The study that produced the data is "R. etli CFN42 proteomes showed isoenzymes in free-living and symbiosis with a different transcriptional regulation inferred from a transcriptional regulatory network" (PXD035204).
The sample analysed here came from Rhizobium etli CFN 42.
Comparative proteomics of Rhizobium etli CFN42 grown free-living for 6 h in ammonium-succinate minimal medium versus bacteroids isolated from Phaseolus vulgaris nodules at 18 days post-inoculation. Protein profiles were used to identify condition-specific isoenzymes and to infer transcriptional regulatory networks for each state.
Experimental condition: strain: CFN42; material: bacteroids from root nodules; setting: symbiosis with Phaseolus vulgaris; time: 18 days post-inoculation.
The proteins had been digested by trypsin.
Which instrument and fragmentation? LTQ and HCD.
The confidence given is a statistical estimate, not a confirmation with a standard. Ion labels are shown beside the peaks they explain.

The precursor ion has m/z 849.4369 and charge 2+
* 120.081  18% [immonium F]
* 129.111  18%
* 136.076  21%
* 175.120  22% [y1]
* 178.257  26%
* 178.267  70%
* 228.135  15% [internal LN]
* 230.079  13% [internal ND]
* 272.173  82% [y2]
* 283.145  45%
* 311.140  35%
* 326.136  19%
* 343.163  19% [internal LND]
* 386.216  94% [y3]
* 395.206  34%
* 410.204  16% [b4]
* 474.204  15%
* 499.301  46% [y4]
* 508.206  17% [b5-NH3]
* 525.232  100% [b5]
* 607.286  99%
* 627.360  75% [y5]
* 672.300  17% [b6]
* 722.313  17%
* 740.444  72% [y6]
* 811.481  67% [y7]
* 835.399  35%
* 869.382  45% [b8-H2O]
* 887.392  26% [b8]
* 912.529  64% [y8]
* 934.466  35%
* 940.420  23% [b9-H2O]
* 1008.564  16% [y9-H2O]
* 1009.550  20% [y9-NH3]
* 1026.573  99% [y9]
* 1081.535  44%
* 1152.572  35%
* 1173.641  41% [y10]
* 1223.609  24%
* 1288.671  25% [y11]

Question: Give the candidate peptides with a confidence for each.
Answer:
  [-17.0265]-QALNDFNTALQINPR: near certain

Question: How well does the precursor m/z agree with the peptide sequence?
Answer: The calculated m/z equals 849.4339; accordingly, the error equals +3.5 ppm.

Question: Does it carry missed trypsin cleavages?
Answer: Missed sites: 0.

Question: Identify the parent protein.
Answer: Probable O-linked GlcNAc transferase protein (RHE_CH03608, Q2K473), residues 88 to 102.

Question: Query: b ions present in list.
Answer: b4, b5, b6 and b8.